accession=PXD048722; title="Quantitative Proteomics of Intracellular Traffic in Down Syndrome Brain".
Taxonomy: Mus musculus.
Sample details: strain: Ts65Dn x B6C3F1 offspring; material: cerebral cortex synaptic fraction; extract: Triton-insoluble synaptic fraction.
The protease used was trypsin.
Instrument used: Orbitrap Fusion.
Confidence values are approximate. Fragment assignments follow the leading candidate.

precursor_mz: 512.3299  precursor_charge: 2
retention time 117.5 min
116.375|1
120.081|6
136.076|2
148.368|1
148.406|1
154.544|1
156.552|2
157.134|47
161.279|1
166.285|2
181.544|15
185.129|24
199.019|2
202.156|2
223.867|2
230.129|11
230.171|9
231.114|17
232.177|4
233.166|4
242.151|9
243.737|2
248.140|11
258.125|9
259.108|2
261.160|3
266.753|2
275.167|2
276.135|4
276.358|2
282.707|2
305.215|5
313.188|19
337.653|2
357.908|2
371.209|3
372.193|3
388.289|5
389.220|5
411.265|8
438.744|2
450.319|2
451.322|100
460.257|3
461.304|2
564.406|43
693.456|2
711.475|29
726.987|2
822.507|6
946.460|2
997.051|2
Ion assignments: 120.081: imm(F), 157.134: internal LA-CO, 185.129: internal LA, 233.166: internal FL-CO, 242.151: b3, 261.160: internal FL, 305.215: intact tag, 313.188: b4, 451.322: y1, 460.257: b5, 564.406: y2, 711.475: y3
Sequence: GLAAFLK[TMTpro], highly likely, 85%
Formula: C43[13C]7H83N9[15N]2O11 | Calculated monoisotopic mass: 1022.6449 Da | Error: +0.3 ppm | Intensity explained: 65% | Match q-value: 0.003 | Protein match: Splicing factor 3B subunit 1 (Sf3b1, Q99NB9) | Location: 742-748 | Species: Mus musculus | Measured neutral mass: 1022.645 Da